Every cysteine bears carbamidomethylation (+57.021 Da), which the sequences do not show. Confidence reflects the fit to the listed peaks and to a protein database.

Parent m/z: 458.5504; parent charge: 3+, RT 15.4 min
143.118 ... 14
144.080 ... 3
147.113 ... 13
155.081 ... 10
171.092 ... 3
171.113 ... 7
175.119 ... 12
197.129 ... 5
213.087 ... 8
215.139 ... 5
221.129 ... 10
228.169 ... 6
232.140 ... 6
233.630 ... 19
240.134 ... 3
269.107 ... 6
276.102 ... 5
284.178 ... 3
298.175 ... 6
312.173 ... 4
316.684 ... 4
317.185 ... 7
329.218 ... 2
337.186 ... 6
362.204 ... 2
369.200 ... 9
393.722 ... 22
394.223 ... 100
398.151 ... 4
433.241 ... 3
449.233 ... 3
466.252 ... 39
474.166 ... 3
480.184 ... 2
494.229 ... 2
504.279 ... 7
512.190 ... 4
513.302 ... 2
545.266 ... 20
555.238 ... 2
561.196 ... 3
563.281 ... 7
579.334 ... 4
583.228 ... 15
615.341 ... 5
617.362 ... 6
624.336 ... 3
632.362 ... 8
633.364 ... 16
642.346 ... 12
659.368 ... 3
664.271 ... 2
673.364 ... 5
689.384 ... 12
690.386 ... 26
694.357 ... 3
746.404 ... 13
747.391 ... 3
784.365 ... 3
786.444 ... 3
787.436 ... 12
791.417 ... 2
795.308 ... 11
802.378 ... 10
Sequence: MHENAPDLPGHR
Probability correct: 0.99
PTMs: none
Formula: C57H88N20O18S
Calculated mass: 1372.6306 Da
Bonds covered: 10 of 11
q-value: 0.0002
Precursor neutral mass: 1372.629 Da
Order taken from the database: M1-H2
Peaks accounted for:
175.119: y1 +R
312.173: y2 +H
369.200: y3 +G
466.252: y4 +P
233.630: y4(2+)
579.334: y5 +L
694.357: y6 +D
791.417: y7 +P
269.107: b2 +MH
398.151: b3 +E
512.190: b4 +N
583.228: b5 +A
795.308: b7 +PD
449.233: y4-NH3
494.229: b9-H2O(2+)
555.238: a5

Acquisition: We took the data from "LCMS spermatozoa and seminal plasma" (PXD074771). Sample organism: Equus caballus. Proteins were proteolysed with trypsin. Note that the data were acquired on Q Exactive HF with HCD fragmentation.